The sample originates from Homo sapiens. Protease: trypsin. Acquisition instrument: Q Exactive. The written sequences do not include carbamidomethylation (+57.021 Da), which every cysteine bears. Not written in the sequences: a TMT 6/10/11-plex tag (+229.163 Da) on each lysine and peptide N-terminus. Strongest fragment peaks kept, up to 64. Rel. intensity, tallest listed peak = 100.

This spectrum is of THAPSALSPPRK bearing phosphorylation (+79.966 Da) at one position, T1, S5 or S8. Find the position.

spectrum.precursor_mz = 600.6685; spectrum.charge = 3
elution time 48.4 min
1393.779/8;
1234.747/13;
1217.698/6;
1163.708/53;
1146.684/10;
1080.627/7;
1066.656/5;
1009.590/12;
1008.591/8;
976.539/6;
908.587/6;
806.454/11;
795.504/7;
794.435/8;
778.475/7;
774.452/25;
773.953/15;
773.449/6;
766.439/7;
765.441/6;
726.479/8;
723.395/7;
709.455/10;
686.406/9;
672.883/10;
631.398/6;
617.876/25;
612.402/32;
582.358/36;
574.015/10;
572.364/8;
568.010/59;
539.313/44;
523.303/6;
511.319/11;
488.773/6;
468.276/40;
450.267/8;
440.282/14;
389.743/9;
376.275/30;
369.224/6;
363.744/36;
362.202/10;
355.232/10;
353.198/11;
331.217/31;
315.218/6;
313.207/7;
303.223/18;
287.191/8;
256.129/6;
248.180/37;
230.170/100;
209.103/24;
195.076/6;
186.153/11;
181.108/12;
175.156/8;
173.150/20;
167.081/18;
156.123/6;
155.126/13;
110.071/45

With the modification at S8, the peptide reads THAPSALS(ph)PPRK. Compatible with b5²⁺ at 362.202, b5 at 723.395 and b6 at 794.435: S8. Not compatible: S5. Agreement with b1 at 331.217, b2 at 468.276 and b3 at 539.313 is found for S8 but not for T1.

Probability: 0.99
Ion assignments:
* 110.07 = immonium H
* 181.11 = internal HA-CO
* 209.10 = internal HA
* 230.17 = whole tag
* 256.13 = internal APS
* 303.22 = a1
* 315.22 = y3²⁺
* 331.22 = b1
* 353.20 = b5-H2O²⁺
* 355.23 = y4-NH3²⁺
* 362.20 = b5²⁺
* 363.74 = y4²⁺
* 376.28 = y1
* 440.28 = a2
* 450.27 = b2-H2O
* 468.28 = b2
* 488.77 = b8-H3PO4²⁺
* 511.32 = a3
* 539.31 = b3
* 568.01 = parent-H3PO4³⁺
* 582.36 = y9-H3PO4²⁺
* 612.40 = y3-NH3
* 617.88 = y10-H3PO4²⁺
* 686.41 = y11-H3PO4²⁺
* 709.46 = y4-NH3
* 723.40 = b5
* 726.48 = y4
* 766.44 = a6
* 794.44 = b6
* 795.50 = y5-H3PO4
* 908.59 = y6-H3PO4
* 976.54 = b8-H3PO4
* 1066.66 = y8-H3PO4
* 1163.71 = y9-H3PO4
* 1234.75 = y10-H3PO4